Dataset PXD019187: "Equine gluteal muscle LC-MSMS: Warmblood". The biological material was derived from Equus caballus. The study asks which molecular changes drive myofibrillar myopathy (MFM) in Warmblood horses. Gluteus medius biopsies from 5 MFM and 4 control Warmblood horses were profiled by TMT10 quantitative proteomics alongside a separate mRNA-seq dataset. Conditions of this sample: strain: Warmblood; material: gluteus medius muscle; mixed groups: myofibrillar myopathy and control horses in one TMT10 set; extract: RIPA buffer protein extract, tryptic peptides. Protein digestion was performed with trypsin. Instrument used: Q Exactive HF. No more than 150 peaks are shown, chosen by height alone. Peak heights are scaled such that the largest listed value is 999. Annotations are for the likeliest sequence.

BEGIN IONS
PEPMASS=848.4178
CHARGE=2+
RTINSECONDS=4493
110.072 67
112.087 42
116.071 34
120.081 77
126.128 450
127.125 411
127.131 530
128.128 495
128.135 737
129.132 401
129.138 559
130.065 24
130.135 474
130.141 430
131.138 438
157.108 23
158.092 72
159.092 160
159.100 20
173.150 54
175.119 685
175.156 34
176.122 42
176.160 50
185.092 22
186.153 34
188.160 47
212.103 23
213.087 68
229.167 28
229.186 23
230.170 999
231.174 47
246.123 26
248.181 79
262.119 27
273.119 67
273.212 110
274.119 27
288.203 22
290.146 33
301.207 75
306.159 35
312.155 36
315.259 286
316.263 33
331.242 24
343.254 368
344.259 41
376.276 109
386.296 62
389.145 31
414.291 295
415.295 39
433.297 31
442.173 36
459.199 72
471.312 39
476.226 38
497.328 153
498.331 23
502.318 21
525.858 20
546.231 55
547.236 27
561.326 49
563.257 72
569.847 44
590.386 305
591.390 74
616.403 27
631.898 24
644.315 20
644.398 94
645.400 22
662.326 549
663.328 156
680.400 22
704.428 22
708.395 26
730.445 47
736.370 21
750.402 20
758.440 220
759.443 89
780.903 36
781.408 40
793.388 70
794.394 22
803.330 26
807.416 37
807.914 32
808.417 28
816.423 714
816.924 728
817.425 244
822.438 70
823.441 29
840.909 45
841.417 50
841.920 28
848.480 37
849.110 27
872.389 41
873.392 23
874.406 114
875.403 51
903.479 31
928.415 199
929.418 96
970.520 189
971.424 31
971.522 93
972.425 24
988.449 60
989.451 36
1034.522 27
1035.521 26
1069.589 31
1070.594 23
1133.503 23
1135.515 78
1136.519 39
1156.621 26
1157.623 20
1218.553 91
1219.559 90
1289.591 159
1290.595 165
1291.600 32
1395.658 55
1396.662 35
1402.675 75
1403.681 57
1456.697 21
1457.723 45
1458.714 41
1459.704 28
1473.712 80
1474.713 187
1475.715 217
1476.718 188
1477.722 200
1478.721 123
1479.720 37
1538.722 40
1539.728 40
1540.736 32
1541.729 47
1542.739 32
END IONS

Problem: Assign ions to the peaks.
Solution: 175.119 (y1 +R); 290.146 (y2 +D); 476.226 (y3 +W); 563.257 (y4 +S); 662.326 (y5 +V); 874.406 (y7 +PD); 988.449 (y8 +N); 1135.515 (y9 +F); 343.254 (b1 +(tmt)-L); 414.291 (b2 +A); 561.326 (b3 +M(ox)); 708.395 (b4 +F); 822.438 (b5 +N); 1034.522 (b7 +PD); 157.108 (y1-H2O); 158.092 (y1-NH3); 273.119 (y2-NH3); 459.199 (y3-NH3); 546.231 (y4-NH3); 644.315 (y5-H2O); 971.424 (y8-NH3); 1218.553 (y10-CH4SO); 1289.591 (y11-CH4SO); 497.328 (b3-CH4SO); 644.398 (b4-CH4SO); 758.440 (b5-CH4SO); 970.520 (b7-CH4SO); 1069.589 (b8-CH4SO); 1156.621 (b9-CH4SO); 1457.723 (b11-CH4SO); 315.259 (a1); 386.296 (a2); 680.400 (a4); 816.423 (precursor-CH4SO^2); 312.155 (int PDV); 389.145 (int SWD); 112.087 (R-NH3 immonium); 120.081 (F immonium); 159.092 (W immonium); 230.170 (intact tag); 126.128 (reporter); 127.125 (reporter); 127.131 (reporter); 128.128 (reporter); 128.135 (reporter); 129.132 (reporter); 129.138 (reporter); 130.135 (reporter); 130.141 (reporter); 131.138 (reporter); 176.122 (y1 M+1); 231.174 (intact tag M+1); 274.119 (y2-NH3 M+1); 316.263 (a1 M+1); 344.259 (b1 M+1); 415.295 (b2 M+1); 498.331 (b3-CH4SO M+1); 547.236 (y4-NH3 M+1); 645.400 (b4-CH4SO M+1); 663.328 (y5 M+1); 759.443 (b5-CH4SO M+1); 816.924 (precursor-CH4SO^2 M+1); 817.425 (precursor-CH4SO^2 M+2); 823.441 (b5 M+1); 875.403 (y7 M+1); 971.522 (b7-CH4SO M+1); 972.425 (y8-NH3 M+1); 989.451 (y8 M+1); 1035.521 (b7 M+1); 1070.594 (b8-CH4SO M+1); 1136.519 (y9 M+1); 1157.623 (b9-CH4SO M+1); 1219.559 (y10-CH4SO M+1); 1290.595 (y11-CH4SO M+1); 1291.600 (y11-CH4SO M+2); 1458.714 (b11-CH4SO M+1); 1459.704 (b11-CH4SO M+2)

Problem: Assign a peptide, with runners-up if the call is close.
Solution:
1) (tmt)-LAM(ox)FNPDVSWDR [99%]

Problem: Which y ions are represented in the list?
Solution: y1, y2, y3, y4, y5, y7, y8 and y9.